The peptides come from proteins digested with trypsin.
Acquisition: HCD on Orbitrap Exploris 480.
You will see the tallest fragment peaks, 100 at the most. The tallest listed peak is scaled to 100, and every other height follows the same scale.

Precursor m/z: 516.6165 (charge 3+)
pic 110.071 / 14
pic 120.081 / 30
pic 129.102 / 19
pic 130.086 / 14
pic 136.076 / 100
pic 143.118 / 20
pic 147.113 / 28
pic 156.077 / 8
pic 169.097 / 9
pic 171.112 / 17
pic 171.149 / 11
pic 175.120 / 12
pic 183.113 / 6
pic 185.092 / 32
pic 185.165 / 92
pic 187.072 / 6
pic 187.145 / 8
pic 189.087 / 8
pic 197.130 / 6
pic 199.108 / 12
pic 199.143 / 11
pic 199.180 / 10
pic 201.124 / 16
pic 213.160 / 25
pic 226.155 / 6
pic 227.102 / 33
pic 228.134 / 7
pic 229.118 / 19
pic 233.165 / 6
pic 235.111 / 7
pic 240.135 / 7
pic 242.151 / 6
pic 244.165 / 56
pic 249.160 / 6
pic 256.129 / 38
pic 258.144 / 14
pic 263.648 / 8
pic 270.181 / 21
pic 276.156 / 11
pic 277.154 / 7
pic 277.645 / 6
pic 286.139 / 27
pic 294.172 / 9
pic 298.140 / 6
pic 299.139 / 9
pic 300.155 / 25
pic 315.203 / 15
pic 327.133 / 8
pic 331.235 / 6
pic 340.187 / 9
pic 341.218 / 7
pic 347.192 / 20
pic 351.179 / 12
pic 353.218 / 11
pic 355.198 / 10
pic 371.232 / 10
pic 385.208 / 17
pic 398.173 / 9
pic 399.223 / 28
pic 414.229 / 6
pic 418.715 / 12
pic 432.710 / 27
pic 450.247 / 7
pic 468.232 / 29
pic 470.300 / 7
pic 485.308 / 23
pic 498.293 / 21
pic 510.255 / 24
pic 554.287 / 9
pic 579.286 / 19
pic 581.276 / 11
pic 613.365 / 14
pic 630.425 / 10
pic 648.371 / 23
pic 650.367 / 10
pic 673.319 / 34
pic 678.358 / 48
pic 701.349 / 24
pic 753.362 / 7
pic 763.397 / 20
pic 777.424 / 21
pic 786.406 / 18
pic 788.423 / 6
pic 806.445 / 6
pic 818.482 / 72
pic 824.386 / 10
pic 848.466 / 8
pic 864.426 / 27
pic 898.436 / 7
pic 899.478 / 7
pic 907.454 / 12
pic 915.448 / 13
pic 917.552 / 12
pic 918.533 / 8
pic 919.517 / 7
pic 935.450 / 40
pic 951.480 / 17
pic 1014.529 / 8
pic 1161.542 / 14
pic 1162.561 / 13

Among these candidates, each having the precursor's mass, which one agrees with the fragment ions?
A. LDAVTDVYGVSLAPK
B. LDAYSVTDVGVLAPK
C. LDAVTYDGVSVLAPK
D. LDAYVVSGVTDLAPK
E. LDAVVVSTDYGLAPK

Choice E (LDAVVVSTDYGLAPK). Compare the matched b and y ions: 6 for A, 5 for B, 6 for C, 5 for D and 11 for E.

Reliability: 0.99
Fragment ions:
y1	147.11
y2	244.17
y3	315.20
y5	485.31
y6	648.37
y7	763.40
y9	951.48
b2	229.12
b3	300.16
b4	399.22
b5	498.29
y1-H2O	129.10
y1-NH3	130.09
y2-H2O	226.16
a2	201.12
a4	371.23
a5	470.30
int GLA	242.15
int AVV	270.18
int DAV	286.14
int DAVV	385.21
immonium Y	136.08